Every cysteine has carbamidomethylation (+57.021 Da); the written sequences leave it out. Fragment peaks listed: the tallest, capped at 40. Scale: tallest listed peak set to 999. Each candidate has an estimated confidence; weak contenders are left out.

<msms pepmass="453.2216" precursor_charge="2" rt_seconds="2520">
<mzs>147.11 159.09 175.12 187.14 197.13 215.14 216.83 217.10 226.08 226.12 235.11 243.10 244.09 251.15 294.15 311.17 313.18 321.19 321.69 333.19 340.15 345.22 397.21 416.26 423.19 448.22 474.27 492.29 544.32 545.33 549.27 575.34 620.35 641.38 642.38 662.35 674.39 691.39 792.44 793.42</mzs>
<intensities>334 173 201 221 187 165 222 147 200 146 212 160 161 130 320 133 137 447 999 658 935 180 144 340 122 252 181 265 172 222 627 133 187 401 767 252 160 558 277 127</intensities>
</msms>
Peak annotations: y1 = 147.11; y2 = 333.19; y3 = 448.22; y4 = 549.27; y5 = 662.35; b2 = 244.09; b2-H2O = 226.08; b3-NH3 = 340.15; imm. W = 159.09
Sequence: ENITDWK 0.99
Modifications: none | Calculated mass: 904.4290 Da | Mass error: -0.4 ppm | Share of listed intensity explained: 31% | Cleavages seen: 5 of 6 | Protein's organism: Bos taurus | Precursor neutral mass: 904.429 Da | Order not fixed by the main ion series: E1-N2
Further peaks fit a co-eluting peptide: LTAQFVAR, 2+, precursor 453.26. Ions: y1 = 175.12; b2 = 215.14; y3 = 345.22; y4 = 492.29; y5 = 620.35; y6 = 691.39; y7 = 792.44

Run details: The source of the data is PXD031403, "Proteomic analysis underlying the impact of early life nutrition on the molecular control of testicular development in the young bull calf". Sampled organism(s): Bos taurus. Peptides were generated by digestion with trypsin. Acquired on Q Exactive with HCD.